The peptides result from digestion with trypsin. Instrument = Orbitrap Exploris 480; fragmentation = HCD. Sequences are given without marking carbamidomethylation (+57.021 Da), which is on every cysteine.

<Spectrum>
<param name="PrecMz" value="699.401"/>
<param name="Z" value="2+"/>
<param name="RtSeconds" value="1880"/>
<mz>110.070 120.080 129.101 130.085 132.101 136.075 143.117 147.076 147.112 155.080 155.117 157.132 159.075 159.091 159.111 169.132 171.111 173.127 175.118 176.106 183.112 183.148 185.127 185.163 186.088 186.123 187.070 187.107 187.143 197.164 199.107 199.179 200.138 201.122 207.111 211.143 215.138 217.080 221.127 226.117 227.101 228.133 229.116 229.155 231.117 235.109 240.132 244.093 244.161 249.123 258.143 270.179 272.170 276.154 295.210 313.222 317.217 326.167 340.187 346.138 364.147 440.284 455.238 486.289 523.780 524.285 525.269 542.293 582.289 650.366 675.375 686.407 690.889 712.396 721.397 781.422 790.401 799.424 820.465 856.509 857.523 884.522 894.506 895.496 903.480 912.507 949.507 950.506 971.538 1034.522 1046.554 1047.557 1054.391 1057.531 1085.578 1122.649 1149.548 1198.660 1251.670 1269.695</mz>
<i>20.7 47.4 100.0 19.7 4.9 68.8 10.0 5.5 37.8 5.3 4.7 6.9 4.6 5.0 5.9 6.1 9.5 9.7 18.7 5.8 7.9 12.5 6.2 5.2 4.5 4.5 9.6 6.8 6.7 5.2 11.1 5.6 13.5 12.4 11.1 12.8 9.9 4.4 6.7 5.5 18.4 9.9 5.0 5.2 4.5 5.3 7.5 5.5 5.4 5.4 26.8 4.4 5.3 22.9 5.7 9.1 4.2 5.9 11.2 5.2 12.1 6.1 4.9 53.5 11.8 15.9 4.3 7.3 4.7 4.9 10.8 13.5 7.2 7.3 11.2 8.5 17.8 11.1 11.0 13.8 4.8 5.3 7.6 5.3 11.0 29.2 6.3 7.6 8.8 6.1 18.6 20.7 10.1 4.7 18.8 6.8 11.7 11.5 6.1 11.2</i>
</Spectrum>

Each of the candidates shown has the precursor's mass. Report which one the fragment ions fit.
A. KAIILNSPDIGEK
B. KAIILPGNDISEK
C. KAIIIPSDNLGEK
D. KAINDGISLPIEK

D

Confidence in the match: firm
Fragment assignments: {"147.112": "y1+", "276.154": "y2+", "486.289": "y4+", "686.407": "y6+", "856.509": "y8+", "971.538": "y9+", "1085.578": "y10+", "1198.660": "y11+", "1269.695": "y12+", "200.138": "b2+", "313.222": "b3+", "542.293": "b5+", "712.396": "b7+", "799.424": "b8+", "912.507": "b9+", "1122.649": "b11+", "1251.670": "b12+", "129.101": "y1-H2O+", "130.085": "y1-NH3+", "258.143": "y2-H2O+", "183.112": "b2-NH3+", "295.210": "b3-H2O+", "524.285": "b5-H2O+", "525.269": "b5-NH3+", "582.289": "b6-NH3+", "781.422": "b8-H2O+", "894.506": "b9-H2O+", "895.496": "b9-NH3+", "690.889": "prec-NH3++", "340.187": "int(PIE)"}
Probably co-isolated: FTDMIDGQTITR (2+), giving y1+ 175.118, b2+ 249.123, b3+ 364.147, y6+ 675.375, y7+ 790.401, y8+ 903.480, y9+ 1034.522, y10+ 1149.548